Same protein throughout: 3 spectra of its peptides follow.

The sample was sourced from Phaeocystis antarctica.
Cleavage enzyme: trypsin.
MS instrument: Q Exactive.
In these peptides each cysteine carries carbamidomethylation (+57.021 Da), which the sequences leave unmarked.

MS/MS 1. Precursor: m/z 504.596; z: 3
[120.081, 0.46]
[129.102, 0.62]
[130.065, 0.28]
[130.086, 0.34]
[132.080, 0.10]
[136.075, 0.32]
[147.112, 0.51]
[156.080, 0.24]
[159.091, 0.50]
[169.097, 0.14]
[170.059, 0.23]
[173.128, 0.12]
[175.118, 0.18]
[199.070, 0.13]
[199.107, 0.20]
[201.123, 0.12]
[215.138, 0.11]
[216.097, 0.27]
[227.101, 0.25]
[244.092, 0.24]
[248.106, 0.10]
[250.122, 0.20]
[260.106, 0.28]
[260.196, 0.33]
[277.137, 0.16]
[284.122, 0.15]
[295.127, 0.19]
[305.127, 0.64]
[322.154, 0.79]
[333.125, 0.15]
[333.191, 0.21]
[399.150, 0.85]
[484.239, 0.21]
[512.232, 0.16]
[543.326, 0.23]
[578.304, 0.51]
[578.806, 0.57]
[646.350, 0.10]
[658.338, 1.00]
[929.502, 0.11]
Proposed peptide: NEIPEEKEPLWK
ID confidence: confident, 99%
Also possible: -
Peak labels:
ion	m/z
y1-H2O	129.102
y1-NH3	130.086
y1	147.112
immonium W	159.091
a2	216.097
b2	244.092
y2	333.191
int. PEEK	484.239
y4	543.326
y9^2+	578.304
y9^2+ 13C	578.806
y7	929.502

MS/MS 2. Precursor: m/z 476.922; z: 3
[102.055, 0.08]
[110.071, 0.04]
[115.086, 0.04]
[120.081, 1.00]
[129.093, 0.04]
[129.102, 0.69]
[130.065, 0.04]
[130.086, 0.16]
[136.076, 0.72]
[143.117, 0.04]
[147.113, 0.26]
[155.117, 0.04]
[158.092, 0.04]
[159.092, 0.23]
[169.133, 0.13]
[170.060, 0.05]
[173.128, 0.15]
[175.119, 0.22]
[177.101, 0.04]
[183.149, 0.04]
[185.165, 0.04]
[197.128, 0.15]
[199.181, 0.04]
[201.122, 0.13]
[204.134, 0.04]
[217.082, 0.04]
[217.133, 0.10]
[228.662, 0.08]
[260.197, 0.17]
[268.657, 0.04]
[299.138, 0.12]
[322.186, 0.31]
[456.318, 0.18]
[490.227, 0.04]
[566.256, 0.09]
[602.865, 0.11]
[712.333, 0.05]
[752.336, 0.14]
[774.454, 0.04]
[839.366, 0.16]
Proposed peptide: TDKYFGFNPVIK
ID confidence: confident, 99%
Also possible: -
Peak labels:
ion	m/z
immonium F	120.081
y1-H2O	129.102
y1-NH3	130.086
immonium Y	136.076
y1	147.113
int. PV-CO	169.133
int. PV	197.128
b2	217.082
y4^2+	228.662
y2	260.197
y4	456.318
b4-H2O	490.227
b6	712.333
y7	774.454

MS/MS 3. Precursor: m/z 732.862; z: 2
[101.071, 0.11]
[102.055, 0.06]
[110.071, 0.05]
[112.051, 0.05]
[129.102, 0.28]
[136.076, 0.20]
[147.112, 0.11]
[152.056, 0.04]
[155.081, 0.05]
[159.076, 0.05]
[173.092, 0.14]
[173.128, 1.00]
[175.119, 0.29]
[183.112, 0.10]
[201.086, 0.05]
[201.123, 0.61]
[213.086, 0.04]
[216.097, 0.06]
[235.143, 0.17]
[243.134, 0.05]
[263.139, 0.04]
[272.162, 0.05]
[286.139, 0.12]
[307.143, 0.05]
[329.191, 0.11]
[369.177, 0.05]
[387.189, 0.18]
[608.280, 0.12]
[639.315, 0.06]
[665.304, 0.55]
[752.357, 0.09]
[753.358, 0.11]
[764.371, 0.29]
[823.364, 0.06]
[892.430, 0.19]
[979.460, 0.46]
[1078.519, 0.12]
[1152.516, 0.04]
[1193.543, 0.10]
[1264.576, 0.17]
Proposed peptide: TVADVSQVGGGSTMR
ID confidence: confident, 99%
Also possible: -
Peak labels:
ion	m/z
immonium Q	101.071
a2	173.128
y1	175.119
b2-H2O	183.112
b2	201.123
int. SQ	216.097
b3	272.162
int. VAD	286.139
b4-H2O	369.177
b4	387.189
y6	608.280
y7	665.304
y8	764.371
y9	892.430
y10	979.460
y11	1078.519
y12	1193.543
y13	1264.576

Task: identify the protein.
Plasma membrane ATPase (PANT1444_LOCUS19068, A0A7S0I0Q1).

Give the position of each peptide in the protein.
NEIPEEKEPLWK (42-53), TDKYFGFNPVIK (403-414), TVADVSQVGGGSTMR (416-430).

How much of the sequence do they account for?
Of 894 residues, they cover 39 (4%).